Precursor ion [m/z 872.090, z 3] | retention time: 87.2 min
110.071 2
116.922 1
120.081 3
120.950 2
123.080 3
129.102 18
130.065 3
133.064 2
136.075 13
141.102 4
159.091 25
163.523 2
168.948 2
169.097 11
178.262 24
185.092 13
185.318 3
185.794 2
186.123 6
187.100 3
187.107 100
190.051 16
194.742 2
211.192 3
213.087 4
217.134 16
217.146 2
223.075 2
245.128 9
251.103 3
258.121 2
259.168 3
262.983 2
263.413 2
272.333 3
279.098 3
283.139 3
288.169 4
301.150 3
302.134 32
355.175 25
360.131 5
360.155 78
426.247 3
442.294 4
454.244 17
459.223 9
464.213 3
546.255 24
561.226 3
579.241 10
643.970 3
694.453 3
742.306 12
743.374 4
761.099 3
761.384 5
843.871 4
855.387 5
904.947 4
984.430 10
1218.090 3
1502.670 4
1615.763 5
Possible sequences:
1) YDGKDYIEFNKEIPAWVPFDPA 0.99
Modifications: none
Theoretical neutral mass: 2613.2428 Da
Matched intensity: 74%
Backbone bonds with an ion: 11 of 21
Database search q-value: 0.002
Fragment assignments:
110.071 2 unknown
116.922 1 unknown
120.081 3 imm(F)
120.950 2 unknown
123.080 3 unknown
129.102 18 unknown
130.065 3 unknown
133.064 2 unknown
136.075 13 imm(Y)
141.102 4 unknown
159.091 25 imm(W)
163.523 2 unknown
168.948 2 unknown
169.097 11 y2-H2O
178.262 24 unknown
185.092 13 int(DP-CO)
185.318 3 unknown
185.794 2 unknown
186.123 6 int(GK)
187.100 3 unknown
187.107 100 y2
190.051 16 unknown
194.742 2 unknown
211.192 3 unknown
213.087 4 int(DP)
217.134 16 int(PF-CO)
217.146 2 unknown
223.075 2 unknown
245.128 9 int(PF)
251.103 3 a2
258.121 2 unknown
259.168 3 unknown
262.983 2 unknown
263.413 2 unknown
272.333 3 unknown
279.098 3 b2
283.139 3 unknown
288.169 4 unknown
301.150 3 int(DGK)
302.134 32 y3
355.175 25 int(PAW)
360.131 5 unknown
360.155 78 int(PFD)
426.247 3 unknown
442.294 4 unknown
454.244 17 int(PAWV)
459.223 9 int(VPFD)
464.213 3 b4
546.255 24 y5
561.226 3 b5-H2O
579.241 10 b5
643.970 3 unknown
694.453 3 unknown
742.306 12 b6
743.374 4 unknown
761.099 3 unknown
761.384 5 unknown
843.871 4 unknown
855.387 5 b7
904.947 4 unknown
984.430 10 b8
1218.090 3 unknown
1502.670 4 b12
1615.763 5 b13

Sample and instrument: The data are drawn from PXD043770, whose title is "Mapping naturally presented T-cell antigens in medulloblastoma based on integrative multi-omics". Sampled organism(s): Homo sapiens. Recorded for this sample: material: brain tumor tissue; clinical group: medulloblastoma; extract: HLA class II immunoprecipitation (Tü39 and L243). The peptides were not produced by a protease digestion step. Setup: Orbitrap Fusion Lumos, HCD.